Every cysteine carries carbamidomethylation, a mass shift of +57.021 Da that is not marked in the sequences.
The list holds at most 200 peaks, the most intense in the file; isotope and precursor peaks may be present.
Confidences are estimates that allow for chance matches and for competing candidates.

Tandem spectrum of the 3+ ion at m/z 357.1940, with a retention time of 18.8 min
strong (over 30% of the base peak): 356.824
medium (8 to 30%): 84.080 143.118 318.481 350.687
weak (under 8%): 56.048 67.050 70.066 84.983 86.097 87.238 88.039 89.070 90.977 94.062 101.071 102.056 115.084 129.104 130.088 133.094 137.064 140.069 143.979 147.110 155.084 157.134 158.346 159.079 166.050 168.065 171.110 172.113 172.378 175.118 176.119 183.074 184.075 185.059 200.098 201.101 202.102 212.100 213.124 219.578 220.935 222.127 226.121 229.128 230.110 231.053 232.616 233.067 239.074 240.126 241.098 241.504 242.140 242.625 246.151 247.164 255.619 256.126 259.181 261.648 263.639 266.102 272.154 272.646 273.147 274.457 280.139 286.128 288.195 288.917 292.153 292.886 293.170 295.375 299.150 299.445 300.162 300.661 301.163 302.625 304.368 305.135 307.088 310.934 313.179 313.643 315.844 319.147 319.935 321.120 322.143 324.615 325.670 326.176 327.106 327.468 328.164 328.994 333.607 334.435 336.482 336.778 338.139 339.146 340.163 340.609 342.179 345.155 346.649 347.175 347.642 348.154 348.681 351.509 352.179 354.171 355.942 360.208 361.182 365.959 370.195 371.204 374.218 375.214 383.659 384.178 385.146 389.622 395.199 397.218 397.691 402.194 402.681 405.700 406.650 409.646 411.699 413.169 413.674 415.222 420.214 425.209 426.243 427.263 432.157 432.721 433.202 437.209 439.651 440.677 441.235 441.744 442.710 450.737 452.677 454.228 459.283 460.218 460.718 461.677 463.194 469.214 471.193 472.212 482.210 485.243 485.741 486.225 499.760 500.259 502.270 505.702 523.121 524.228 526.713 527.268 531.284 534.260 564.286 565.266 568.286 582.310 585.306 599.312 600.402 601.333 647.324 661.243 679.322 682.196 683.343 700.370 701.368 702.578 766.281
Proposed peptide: GLAQTPQQAR 0.98
Error: -6.9 ppm; Cleavages seen: 7 of 9; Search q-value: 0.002; Protein's organism: Haloferax mediterranei; Precursor neutral mass: 1068.560 Da; Residues whose order the peaks leave open: G1-L2, A3-Q4
Matched peaks: y1 175.118, y2 246.151, y3 374.218, y4 502.270, y5 599.312, y5^2 300.162, y6 700.370, y6^2 350.687, b2 171.110, y2-17 229.128, y4-17 485.243, y6-17 683.343, y6-17^2 342.179, y8-18^2 441.235, b5-17 454.228, a2 143.118, int(PQQA) 425.209, immonium P 70.066, immonium L/I 86.097, immonium Q 101.071, b2+i 172.113, y5^2+i 300.661

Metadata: The sample was obtained from Haloferax mediterranei ATCC 33500. The digestion used trypsin. The technique used to fragment the peptides was CID.